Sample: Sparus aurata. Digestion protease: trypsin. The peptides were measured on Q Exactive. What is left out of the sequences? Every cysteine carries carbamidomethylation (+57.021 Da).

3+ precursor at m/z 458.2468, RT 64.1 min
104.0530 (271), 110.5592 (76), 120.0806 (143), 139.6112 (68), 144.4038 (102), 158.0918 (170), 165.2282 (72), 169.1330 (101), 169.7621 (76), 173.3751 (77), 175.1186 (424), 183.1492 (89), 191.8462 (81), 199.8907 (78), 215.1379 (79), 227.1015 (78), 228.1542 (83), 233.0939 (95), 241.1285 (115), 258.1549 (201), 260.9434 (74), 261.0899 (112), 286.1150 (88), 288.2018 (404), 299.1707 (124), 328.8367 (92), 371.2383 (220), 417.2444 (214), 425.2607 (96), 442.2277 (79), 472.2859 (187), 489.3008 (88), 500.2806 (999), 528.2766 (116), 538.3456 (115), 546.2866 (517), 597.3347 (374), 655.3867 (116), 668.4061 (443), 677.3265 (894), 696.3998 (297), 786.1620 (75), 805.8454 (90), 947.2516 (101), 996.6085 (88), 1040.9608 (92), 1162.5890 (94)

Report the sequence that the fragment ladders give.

Since the precursor at m/z 458.2468 has charge 3+, its neutral mass is 1371.719 Da.

y ladder, read from the C-terminal end, beginning with water plus a proton (19.018):
y1 175.1186: +156.1008 = R
y2 288.2018: +113.0832 = L/I
y3 417.2444: +129.0426 = E
y4 546.2866: +129.0422 = E
y5 677.3265: +131.0399 = M
Subtract the last y ion from the whole peptide (MH+): 695.40 = a gap, not read here

Start at 1.007 (a proton) and follow the b series from the N-terminus:
b2 258.1549: +257.1476 = a gap that fits E + K, or R + T (order open)
b3 371.2383: +113.0834 = L/I
b4 500.2806: +129.0423 = E
b5 597.3347: +97.0541 = P
b6 696.3998: +99.0651 = V

The steps fix <gap 257.1476>LEPVMEELR, where a mass stands for residues that they leave open. L = Leu or Ile.

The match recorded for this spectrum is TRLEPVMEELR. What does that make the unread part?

257.1476 = TR (calculated 257.149)
Calculated mass 1371.718 Da; observed 1371.719 Da.

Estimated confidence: confident
Assignments: 104.0530 -> immonium M, 158.0918 -> y1-NH3, 175.1186 -> y1, 227.1015 -> internal EP, 233.0939 -> internal ME-CO, 241.1285 -> b2-NH3, 258.1549 -> b2, 261.0899 -> internal ME, 288.2018 -> y2, 299.1707 -> b5(2+), 371.2383 -> b3, 417.2444 -> y3, 472.2859 -> a4, 500.2806 -> b4, 528.2766 -> y4-H2O, 546.2866 -> y4, 597.3347 -> b5, 668.4061 -> a6, 677.3265 -> y5, 696.3998 -> b6